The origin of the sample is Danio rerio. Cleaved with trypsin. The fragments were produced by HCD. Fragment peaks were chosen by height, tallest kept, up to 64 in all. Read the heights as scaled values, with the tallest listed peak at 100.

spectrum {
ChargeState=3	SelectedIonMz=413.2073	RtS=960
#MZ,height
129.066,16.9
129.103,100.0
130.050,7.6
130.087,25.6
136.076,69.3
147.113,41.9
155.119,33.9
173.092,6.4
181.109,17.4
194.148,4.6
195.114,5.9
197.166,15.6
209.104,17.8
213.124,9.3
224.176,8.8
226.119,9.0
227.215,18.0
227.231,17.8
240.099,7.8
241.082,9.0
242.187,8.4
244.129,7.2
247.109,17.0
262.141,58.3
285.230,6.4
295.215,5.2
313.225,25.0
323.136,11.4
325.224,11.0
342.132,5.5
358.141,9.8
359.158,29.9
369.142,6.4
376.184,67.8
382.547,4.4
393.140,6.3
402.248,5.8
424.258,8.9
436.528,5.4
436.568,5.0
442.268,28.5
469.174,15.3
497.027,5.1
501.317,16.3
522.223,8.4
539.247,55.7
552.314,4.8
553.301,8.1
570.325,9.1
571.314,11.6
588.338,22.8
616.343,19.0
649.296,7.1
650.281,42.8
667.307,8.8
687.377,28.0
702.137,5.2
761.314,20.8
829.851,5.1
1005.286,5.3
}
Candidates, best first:
#1 KIAEEQYNDK	99%
Modified residues: none
Formula: C53H84N14O20
Monoisotopic mass: 1236.5986 Da
Mass error: +1.2 ppm
Share of listed intensity explained: 60%
Backbone bonds with an ion: 8 of 9
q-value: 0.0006
Organism: Danio rerio
Stretches of unproven order: K1-I2
Marked peaks:
147.113	y1
262.141	y2
376.184	y3
539.247	y4
667.307	y5
242.187	b2
313.225	b3
442.268	b4
571.314	b5
129.103	y1-H2O
130.087	y1-NH3
244.129	y2-H2O
359.158	y3-NH3
522.223	y4-NH3
649.296	y5-H2O
650.281	y5-NH3
224.176	b2-H2O
295.215	b3-H2O
424.258	b4-H2O
213.124	b4-NH3++
553.301	b5-H2O
285.230	a3
393.140	int. YND
136.076	Y immonium